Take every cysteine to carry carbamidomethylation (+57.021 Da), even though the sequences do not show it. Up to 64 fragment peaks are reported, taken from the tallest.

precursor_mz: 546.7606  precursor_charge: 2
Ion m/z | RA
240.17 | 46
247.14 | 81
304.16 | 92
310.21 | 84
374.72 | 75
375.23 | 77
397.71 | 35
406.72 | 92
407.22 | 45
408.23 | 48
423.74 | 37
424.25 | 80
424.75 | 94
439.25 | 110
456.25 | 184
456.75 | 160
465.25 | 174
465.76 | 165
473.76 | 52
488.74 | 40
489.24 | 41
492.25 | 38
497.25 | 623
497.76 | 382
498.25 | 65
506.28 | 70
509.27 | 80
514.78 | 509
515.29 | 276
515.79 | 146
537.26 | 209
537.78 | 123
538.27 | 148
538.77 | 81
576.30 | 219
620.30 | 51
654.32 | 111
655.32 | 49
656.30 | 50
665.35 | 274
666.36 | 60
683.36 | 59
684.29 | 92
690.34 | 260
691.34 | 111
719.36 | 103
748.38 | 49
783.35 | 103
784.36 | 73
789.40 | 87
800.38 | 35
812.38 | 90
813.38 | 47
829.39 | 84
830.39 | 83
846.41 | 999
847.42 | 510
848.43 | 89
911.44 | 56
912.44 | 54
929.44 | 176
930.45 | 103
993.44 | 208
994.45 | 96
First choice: VM[+15.9949]GVNHEKY
Match probability: 99%
Mods: oxidation on M2; Chemical formula: C47H73N13O15S; Calculated monoisotopic mass: 1091.5070 Da; Error: -0.3 ppm; Share of listed intensity explained: 49%; Cleavages seen: 8 of 8; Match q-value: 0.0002; Protein match: Glyceraldehyde-3-phosphate dehydrogenase (GAPDH, P04406); Protein positions: 132-140; Protein's organism: Homo sapiens; Observed mass: 1091.507 Da
Fragment ions: 247.14 b2+; 304.16 b3+; 310.21 y2+; 375.23 a4+; 423.74 y7++; 439.25 y3+; 456.25 b8++; 489.24 a5+; 497.25 y8++; 537.78 p-H2O++; 576.30 y4+; 654.32 b6+; 655.32 b6+ isotope; 690.34 y5+; 691.34 y5+ isotope; 783.35 b7+; 789.40 y6+; 829.39 y7-NH3+; 846.41 y7+; 847.42 y7+ isotope; 911.44 b8+; 993.44 y8+; 994.45 y8+ isotope

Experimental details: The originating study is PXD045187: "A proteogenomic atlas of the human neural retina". The sample material stems from Homo sapiens. The sample: material: neural retina; clinical group: healthy (no visual impairment). The peptides result from digestion with chymotrypsin. Measured on timsTOF Pro 2. Fragment m/z values are accurate only to about 0.5.